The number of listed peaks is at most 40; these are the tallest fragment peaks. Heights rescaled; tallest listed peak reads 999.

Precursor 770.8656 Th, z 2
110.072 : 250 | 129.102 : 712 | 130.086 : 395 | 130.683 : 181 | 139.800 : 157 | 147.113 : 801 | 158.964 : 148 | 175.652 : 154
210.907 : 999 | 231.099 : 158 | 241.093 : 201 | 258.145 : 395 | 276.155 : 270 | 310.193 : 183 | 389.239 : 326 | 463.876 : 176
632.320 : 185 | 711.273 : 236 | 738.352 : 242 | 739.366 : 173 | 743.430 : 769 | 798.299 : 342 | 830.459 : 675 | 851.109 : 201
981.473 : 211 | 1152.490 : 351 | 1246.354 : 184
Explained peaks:
y_1	147.113
y_2	276.155
y_3	389.239
y_7	743.430
y_8	830.459
b_8	711.273
b_9	798.299
b_13	1152.490
y_1-H2O	129.102
y_1-NH3	130.086
y_2-H2O	258.145
int. TE	231.099
imm H	110.072
Candidate peptides: {"GDGGTEGHSPSGILEK": "90%"}
Formula: C63H101N19O26; Calculated mass: 1539.7165 Da; Error: +0.1 ppm; Intensity explained: 63%; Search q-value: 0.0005; Protein match: Band 3 anion transport protein (SLC4A1, P02730); Position in protein: 204-219; Protein's organism: Homo sapiens; Neutral mass: 1539.717 Da

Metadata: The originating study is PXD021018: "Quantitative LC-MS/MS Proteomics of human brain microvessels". The analysed material came from Homo sapiens. Recorded for this sample: material: brain microvessels; extract: tryptic peptides (FASP). Proteolysis: trypsin. Setup: Q Exactive HF, HCD.